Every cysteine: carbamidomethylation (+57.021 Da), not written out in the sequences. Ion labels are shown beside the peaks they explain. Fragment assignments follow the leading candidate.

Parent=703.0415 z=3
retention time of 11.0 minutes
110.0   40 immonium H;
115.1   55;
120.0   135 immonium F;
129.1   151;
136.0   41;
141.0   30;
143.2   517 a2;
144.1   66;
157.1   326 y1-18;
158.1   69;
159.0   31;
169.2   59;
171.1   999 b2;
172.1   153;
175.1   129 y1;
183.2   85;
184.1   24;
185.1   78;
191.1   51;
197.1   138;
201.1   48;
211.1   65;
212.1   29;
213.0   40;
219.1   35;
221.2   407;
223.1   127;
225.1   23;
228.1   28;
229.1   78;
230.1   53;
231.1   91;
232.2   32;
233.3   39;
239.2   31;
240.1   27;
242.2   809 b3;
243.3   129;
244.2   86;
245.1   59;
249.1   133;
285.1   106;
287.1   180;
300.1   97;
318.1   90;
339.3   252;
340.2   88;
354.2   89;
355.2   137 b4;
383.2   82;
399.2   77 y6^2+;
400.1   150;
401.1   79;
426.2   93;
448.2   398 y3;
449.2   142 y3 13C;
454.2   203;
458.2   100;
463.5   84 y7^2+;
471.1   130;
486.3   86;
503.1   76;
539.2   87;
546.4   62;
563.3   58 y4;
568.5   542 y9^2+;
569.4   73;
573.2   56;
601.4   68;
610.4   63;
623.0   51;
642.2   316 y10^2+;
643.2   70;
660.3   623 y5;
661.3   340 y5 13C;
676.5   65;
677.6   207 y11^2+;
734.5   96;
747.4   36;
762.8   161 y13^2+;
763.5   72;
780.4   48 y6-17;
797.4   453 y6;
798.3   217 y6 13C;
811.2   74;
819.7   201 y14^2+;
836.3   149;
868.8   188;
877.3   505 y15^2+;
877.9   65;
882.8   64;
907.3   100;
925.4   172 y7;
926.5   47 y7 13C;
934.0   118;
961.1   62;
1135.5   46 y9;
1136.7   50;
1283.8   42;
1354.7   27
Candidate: VAAIDNGLAFPLKHPDSWR - almost certain
Precursor mass error: +0.8 ppm

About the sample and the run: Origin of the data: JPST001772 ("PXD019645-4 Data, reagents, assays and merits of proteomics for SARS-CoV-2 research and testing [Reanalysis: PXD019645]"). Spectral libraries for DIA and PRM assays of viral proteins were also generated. The proteins underwent trypsin digestion. Instrument | Orbitrap Fusion Lumos. Fragment tolerance: 0.5 m/z.